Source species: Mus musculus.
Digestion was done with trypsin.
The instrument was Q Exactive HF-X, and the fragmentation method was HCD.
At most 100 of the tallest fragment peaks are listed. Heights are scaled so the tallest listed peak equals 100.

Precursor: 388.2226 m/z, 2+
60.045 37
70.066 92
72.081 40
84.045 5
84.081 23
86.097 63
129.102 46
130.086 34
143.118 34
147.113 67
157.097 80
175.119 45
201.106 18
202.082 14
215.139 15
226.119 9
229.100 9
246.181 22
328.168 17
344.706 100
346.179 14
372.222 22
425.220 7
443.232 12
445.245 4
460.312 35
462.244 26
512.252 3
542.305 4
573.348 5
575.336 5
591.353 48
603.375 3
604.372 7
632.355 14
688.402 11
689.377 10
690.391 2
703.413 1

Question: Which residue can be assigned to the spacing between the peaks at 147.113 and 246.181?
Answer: The residue mass of valine (V) is 99.068, which matches the gap of 99.068.

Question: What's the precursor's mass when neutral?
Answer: 774.431 Da [(m/z − 1.00728) × 2].

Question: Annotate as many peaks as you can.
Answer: 147.113 [y1], 246.181 [y2], 460.312 [y4], 591.353 [y5], 688.402 [y6], 344.706 [y6^2+], 129.102 [y1-18], 130.086 [y1-17], 573.348 [y5-18], 512.252 [b5-18], 60.045 [a1], 157.097 [a2], 201.106 [int. PM-28], 215.139 [int. TL], 229.100 [int. PM], 328.168 [int. MTL-18], 346.179 [int. MTL], 443.232 [int. PMTL], 445.245 [int. MTLV], 70.066 [imm(P)], 72.081 [imm(V)], 84.081 [imm(K-17)], 86.097 [imm(L/I)]

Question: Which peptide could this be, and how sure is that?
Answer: SPMTLVK
Probability: 98%

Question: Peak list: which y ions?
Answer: y1, y2, y4, y5 and y6.

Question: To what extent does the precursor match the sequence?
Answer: The error is -0.4 ppm, given a calculated m/z of 388.2228.

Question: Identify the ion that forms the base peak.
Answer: m/z: 344.706 | Ion: y6^2+ | Description: the last 6 residues (PMTLVK), charge 2+

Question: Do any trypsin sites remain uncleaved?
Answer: Zero.